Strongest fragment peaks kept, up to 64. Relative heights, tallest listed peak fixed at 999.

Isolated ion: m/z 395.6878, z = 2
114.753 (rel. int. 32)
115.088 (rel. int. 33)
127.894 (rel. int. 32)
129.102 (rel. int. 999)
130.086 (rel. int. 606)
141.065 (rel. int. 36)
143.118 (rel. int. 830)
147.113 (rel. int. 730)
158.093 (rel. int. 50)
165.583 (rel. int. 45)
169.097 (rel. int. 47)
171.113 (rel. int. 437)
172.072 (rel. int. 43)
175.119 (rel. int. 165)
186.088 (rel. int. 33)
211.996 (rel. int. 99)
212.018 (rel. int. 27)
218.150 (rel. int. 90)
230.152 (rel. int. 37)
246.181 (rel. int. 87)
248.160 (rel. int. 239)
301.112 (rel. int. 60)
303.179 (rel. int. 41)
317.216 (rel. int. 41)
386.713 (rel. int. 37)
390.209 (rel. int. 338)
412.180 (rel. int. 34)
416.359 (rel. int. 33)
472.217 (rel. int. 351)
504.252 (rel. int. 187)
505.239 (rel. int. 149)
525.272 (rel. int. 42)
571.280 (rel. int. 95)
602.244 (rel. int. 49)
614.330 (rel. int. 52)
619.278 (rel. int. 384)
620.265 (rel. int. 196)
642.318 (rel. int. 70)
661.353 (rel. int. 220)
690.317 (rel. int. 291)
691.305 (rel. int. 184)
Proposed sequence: VADN[+0.9840]SGAR
Confidence: 0.98
PTMs: deamidation on N4; Monoisotopic mass: 789.3617 Da; Mass error: -0.8 ppm; Intensity explained: 32%; Source protein: Large ribosomal subunit protein uL14 (rplN, P12875); Position in protein: 10-17; Protein's organism: Bacillus subtilis; Neutral mass: 789.361 Da; Residues the ladder does not order: G6-A7
Marked peaks: 143.118 = a2, 158.093 = y1-NH3, 171.113 = b2, 175.119 = y1, 303.179 = y3, 390.209 = y4, 505.239 = y5, 602.244 = y6-H2O, 620.265 = y6, 691.305 = y7

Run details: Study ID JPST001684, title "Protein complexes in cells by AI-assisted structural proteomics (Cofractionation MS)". The sample was prepared from Bacillus subtilis subsp. subtilis str. 168. Experimental condition: strain: 168. The proteins had been digested by trypsin. The peptides were measured on Q Exactive.